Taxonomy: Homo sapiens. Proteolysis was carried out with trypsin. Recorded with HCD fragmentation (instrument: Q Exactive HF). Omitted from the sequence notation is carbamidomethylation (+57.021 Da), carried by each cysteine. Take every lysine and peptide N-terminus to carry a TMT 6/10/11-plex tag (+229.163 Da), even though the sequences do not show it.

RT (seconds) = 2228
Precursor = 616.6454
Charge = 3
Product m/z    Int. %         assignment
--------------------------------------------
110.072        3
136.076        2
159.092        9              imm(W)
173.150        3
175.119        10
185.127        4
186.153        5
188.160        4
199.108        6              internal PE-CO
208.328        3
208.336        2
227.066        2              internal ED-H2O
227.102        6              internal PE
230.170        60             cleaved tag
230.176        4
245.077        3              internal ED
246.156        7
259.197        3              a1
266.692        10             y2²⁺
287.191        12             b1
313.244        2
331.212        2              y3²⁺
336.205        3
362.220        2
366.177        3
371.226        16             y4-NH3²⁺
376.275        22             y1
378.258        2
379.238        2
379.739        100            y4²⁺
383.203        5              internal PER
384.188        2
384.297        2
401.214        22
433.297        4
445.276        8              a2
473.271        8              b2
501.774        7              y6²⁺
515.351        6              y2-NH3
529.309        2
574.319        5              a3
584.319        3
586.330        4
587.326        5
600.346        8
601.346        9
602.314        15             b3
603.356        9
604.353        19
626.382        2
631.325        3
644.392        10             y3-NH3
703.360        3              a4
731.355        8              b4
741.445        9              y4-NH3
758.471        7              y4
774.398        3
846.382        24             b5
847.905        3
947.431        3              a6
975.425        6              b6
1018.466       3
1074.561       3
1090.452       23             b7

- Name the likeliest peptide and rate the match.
  GWEEDEDPERK
Estimated confidence: 0.99

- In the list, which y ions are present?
  y1, y2, y3, y4 and y6.

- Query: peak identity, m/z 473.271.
  m/z 473.271 is labelled b2, which refers to the first 2 residues (GW), charge 1+.

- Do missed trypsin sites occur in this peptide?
  n = 1; after R10.

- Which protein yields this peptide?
  U4/U6.U5 tri-snRNP-associated protein 1 (SART1, O43290), residues 538 to 548.